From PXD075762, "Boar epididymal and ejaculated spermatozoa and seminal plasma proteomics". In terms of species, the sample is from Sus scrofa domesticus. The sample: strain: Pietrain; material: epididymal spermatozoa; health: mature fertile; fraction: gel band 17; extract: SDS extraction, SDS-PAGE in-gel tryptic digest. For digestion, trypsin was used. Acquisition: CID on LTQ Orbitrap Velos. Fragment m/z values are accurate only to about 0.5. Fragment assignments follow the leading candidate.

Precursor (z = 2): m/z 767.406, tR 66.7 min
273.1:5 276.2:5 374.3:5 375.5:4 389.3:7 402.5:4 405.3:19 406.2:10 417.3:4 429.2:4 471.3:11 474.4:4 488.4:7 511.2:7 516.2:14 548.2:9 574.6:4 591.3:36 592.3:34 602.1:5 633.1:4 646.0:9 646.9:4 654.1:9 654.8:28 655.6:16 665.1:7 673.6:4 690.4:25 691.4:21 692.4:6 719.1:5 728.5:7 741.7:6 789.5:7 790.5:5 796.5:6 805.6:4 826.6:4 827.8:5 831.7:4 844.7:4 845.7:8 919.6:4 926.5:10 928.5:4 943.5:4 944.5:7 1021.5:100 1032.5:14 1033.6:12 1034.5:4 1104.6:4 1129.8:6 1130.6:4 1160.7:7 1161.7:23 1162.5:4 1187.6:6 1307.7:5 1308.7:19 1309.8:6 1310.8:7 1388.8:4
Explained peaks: 374.3 [b3], 405.3 [y4], 474.4 [a5], 591.3 [y5], 690.4 [y6], 789.5 [y7], 790.5 [y7 M+1], 926.5 [b9-17], 943.5 [b9], 1032.5 [y9], 1033.6 [y9 M+1], 1160.7 [y11], 1307.7 [y12]
Match: LIFGANEVVWGSNK
Chance of being right: 0.99
Modified residues: none
Molecular formula: C71H108N18O20
Theoretical neutral mass: 1532.7987 Da
Bond coverage: 7 of 13
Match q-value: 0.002
Precursor neutral mass: 1532.797 Da
Stretches of unproven order: G4-A5, N6-E7, G11-K14